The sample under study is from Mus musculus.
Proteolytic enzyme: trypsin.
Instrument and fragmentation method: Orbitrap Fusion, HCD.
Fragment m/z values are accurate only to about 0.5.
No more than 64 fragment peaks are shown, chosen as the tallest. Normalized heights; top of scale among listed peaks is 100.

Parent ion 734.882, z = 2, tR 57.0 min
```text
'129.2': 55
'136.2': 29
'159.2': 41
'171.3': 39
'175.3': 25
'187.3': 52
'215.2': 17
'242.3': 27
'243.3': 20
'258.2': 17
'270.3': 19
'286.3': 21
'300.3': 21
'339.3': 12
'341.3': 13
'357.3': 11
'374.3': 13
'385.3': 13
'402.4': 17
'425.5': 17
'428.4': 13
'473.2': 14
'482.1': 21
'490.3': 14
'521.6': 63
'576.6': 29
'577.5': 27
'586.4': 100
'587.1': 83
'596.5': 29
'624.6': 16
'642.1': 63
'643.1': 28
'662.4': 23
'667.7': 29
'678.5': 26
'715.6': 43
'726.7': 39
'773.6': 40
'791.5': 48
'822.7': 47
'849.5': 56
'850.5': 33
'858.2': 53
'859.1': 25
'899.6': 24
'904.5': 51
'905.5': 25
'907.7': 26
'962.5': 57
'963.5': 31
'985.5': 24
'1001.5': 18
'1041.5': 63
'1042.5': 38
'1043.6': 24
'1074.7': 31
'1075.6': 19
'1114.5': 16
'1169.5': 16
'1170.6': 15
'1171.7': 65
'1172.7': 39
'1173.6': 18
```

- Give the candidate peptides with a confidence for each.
    SVLQHLEMELNR 0.99

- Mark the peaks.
  y1 175.3, y3 402.4, y5 662.4, y6 791.5, y7 904.5, y8 1041.5, y8^2 521.6, y9 1169.5, y10^2 642.1, b2 187.3, b3 300.3, b4 428.4, b6 678.5, y3-17 385.3, a2 159.2, y7 isotope 905.5, y8 isotope 1042.5, y9 isotope 1170.6

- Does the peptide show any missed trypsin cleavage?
  Count: 0.

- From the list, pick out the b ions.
  b2, b3, b4 and b6.

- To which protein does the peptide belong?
  Kinesin heavy chain isoform 5C (Kif5c, P28738), residues 358 to 369 (shared; other genes: 2).